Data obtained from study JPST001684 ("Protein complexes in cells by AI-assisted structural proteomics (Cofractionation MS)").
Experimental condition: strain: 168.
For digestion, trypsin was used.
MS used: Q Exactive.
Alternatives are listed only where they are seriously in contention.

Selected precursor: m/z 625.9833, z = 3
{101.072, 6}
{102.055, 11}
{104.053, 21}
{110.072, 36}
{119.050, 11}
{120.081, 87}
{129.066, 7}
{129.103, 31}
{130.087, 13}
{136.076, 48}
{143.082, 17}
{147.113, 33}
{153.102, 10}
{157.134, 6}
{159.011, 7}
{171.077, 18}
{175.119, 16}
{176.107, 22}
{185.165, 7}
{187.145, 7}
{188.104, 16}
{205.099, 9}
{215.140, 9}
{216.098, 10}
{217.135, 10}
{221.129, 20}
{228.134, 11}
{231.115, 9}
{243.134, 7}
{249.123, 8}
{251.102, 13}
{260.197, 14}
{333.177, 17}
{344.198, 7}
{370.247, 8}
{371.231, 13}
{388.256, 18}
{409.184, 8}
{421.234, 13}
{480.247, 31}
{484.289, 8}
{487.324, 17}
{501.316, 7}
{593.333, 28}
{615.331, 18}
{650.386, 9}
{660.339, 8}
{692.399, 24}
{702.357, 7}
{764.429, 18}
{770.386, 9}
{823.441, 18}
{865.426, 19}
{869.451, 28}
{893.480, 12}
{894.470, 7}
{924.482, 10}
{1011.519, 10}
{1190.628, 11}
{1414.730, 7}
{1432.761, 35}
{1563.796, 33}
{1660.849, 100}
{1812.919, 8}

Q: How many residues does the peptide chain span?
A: 17 residues in total.

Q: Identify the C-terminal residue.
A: That is lysine (K).

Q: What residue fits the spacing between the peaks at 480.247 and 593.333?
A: The gap is 113.086, which matches leucine or isoleucine (L/I), residue mass 113.084.

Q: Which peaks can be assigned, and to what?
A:
imm. F 120.08
y1 147.11
y1-18 129.10
y4 480.25
y5 593.33
y6 692.40
imm. M 104.05
b8 865.43
y7 823.44
y3 333.18
y1-17 130.09
imm. E 102.06
y8 924.48
y9 1011.52
b5 484.29
imm. Q 101.07

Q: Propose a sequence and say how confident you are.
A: KGIQGM[Oxidation]SFSTMVLFGEK
Match confidence: 99%

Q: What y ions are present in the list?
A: y1, y3, y4, y5, y6, y7, y8 and y9.

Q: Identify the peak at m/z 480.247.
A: m/z: 480.247 | Ion: y4 | Description: the last 4 residues (FGEK), charge 1+

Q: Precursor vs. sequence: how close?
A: Since the calculated m/z is 625.9830, the error works out to +0.5 ppm.

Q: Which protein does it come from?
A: Putative dipeptidase YkvY (ykvY, O31689), residues 184 to 200.